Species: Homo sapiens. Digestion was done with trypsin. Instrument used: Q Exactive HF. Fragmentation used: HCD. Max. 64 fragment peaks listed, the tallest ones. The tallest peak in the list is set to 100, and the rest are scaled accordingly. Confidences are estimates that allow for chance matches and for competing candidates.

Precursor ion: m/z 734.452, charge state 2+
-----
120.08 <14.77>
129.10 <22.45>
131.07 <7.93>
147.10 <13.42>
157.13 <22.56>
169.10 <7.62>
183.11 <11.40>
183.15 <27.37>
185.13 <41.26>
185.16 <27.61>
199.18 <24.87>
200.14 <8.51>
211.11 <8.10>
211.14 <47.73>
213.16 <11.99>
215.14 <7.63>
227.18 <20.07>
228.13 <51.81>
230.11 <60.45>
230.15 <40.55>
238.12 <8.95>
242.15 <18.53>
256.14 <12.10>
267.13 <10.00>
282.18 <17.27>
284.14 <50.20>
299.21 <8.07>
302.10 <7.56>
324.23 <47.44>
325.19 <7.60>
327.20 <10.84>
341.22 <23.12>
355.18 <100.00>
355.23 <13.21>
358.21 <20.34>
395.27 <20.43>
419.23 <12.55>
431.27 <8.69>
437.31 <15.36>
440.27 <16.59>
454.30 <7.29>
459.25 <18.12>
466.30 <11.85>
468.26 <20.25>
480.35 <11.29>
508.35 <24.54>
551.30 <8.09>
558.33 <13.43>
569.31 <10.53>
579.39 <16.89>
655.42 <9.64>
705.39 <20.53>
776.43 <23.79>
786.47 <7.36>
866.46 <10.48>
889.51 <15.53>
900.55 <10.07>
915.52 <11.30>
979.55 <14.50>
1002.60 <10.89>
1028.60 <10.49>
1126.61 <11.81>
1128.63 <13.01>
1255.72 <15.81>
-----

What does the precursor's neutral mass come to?
The value is 1466.889 Da, the product of (m/z − 1.00728) and 2.

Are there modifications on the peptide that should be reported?
No, nothing to report.

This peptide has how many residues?
14 residues.

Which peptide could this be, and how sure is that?
ALAPLLLAFVTKPN
P(correct): 99%

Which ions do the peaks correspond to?
230.11 y2 | 324.23 int. PLL | 185.13 b2 | 508.35 int. PLLLA | 776.43 y7 | 157.13 a2 | 705.39 y6 | 395.27 int. LAPL | 358.21 y3 | 459.25 y4 | 282.18 int. LAP | 579.39 b6 | 889.51 y8 | 437.31 int. PLLL | 120.08 F immonium | 558.33 y5 | 419.23 int. AFVT | 466.30 b5 | 1002.60 y9 | 327.20 int. TKP | 655.42 int. PLLLAF | 431.27 int. LAFV

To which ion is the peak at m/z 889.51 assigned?
At m/z 889.51 the ion is y8, which denotes the last 8 residues (LAFVTKPN), charge 1+.

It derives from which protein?
Ran GTPase-activating protein 1 (RANGAP1, P46060), residues 554 to 567.

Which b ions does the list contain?
b2, b5 and b6.

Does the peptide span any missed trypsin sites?
None were missed.